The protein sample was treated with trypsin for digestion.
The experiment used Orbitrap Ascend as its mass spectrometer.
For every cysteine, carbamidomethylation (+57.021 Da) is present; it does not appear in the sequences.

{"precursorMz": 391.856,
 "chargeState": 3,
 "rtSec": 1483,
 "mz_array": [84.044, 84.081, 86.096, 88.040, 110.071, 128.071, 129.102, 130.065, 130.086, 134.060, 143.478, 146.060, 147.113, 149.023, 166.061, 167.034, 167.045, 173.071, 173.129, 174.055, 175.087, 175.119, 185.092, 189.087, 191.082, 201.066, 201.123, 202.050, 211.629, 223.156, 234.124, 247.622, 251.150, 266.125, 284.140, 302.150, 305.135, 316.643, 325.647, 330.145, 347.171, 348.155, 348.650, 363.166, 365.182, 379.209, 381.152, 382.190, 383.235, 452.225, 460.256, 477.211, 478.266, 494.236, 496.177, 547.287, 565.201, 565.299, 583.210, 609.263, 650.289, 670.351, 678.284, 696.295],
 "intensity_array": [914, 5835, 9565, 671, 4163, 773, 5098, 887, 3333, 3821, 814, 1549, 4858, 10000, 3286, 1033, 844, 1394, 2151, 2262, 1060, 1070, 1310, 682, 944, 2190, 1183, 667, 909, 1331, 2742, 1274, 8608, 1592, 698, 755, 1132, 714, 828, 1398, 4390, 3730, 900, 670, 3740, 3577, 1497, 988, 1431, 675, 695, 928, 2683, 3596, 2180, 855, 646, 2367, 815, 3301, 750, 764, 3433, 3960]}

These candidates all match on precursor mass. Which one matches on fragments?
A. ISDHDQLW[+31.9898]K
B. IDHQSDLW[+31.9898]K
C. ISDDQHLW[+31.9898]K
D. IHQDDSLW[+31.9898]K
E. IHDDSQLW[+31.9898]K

D, which is IHQDDSLW[+31.9898]K.

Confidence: probable, 90%
Ions assigned:
- 84.044: Q-NH3 immonium
- 84.081: K-NH3 immonium
- 86.096: L/I immonium
- 88.040: D immonium
- 110.071: H immonium
- 129.102: y1-H2O+
- 130.086: y1-NH3+
- 147.113: y1+
- 173.129: internal SL-CO
- 201.123: internal SL
- 223.156: a2+
- 247.622: b4++
- 251.150: b2+
- 266.125: internal HQ
- 305.135: b5++
- 347.171: y2-H2O+
- 348.155: y2-NH3+
- 348.650: b6++
- 365.182: y2+
- 379.209: b3+
- 381.152: internal HQD
- 460.256: y3-H2O+
- 477.211: b4-NH3+
- 478.266: y3+
- 494.236: b4+
- 496.177: internal HQDD
- 547.287: y4-H2O+
- 565.299: y4+
- 609.263: b5+
- 678.284: b6-H2O+
- 696.295: b6+